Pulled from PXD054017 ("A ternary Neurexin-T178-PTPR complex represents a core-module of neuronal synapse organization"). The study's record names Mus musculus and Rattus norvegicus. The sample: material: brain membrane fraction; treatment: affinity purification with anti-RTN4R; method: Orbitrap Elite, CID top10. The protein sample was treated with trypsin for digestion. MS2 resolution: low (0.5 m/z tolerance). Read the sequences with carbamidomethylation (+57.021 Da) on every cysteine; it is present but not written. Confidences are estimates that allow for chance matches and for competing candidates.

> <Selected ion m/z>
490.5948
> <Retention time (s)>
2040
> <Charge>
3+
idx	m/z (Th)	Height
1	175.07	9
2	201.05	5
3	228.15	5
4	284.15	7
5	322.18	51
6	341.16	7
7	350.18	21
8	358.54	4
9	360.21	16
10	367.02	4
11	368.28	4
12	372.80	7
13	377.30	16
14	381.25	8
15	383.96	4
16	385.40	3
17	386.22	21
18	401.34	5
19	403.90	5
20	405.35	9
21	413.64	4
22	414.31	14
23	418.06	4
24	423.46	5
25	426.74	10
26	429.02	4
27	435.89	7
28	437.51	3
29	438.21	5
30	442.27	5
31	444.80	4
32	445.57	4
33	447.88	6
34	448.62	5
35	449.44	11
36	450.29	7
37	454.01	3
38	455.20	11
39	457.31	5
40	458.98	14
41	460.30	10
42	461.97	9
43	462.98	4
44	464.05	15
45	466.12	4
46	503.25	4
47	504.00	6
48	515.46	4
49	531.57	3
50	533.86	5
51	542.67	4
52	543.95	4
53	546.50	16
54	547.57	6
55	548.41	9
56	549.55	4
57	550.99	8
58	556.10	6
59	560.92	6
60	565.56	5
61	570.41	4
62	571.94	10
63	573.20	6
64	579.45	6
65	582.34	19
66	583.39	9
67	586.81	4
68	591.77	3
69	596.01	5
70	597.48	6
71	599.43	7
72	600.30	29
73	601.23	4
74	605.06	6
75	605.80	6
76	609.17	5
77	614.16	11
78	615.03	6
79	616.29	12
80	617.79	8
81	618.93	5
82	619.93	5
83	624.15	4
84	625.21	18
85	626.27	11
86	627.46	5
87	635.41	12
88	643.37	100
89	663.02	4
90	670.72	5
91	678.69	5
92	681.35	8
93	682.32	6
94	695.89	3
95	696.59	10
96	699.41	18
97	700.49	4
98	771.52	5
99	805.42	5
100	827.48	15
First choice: AEGQTLVQPSVANR
How sure: 99%
Formula: C61H104N20O22 | Backbone bonds with an ion: 6 of 13 | Neutral mass: 1468.763 Da | Order not fixed by the main ion series: A1-E2, G3-L6, P9-V11, A12-N13
What each peak is: [(175.07, "y1 +R"), (360.21, "y3 +AN"), (643.37, "y6 +PSV"), (322.18, "y6(2+)"), (771.52, "y7 +Q"), (635.41, "y12(2+)"), (201.05, "b2 +AE"), (600.30, "b6"), (699.41, "b7 +V"), (350.18, "b7(2+)"), (827.48, "b8 +Q"), (414.31, "b8(2+)"), (681.35, "b7-H2O"), (405.35, "b8-H2O(2+)"), (386.22, "b4 or y7(2+)"), (582.34, "b6-H2O or b12-H2O(2+)"), (601.23, "b6 13C"), (700.49, "b7 13C")]